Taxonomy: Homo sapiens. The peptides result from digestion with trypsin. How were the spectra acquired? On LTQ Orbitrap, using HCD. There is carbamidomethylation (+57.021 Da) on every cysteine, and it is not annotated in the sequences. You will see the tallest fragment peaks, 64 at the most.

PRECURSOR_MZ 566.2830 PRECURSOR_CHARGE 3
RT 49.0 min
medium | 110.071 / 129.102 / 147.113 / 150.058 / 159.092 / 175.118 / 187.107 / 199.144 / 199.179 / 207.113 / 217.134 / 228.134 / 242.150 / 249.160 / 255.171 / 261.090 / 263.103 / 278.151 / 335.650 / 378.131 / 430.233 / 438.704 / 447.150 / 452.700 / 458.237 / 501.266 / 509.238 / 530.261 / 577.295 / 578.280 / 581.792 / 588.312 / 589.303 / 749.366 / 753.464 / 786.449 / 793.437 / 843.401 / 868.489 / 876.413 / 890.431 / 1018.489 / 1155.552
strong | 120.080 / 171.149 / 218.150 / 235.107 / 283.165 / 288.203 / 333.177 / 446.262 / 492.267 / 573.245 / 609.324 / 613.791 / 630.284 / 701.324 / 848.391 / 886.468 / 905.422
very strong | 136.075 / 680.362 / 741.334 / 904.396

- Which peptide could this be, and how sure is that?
  AYHNSPAYLAYIN[Deamidated]AK
Est. probability: 99%
Alternatives: none

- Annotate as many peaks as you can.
  147.113 → y(1)
218.150 → y(2)
333.177 → y(3)
446.262 → y(4)
609.324 → y(5)
680.362 → y(6)
793.437 → y(7)
235.107 → b(2)
573.245 → b(5)
335.650 → b(6)²⁺
741.334 → b(7)
904.396 → b(8)
452.700 → b(8)²⁺
509.238 → b(9)²⁺
129.102 → y(1)-H2O
207.113 → a(2)
110.071 → imm. H
136.075 → imm. Y

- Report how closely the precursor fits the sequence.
  The theoretical m/z is 566.2825, which gives an error of +0.9 ppm.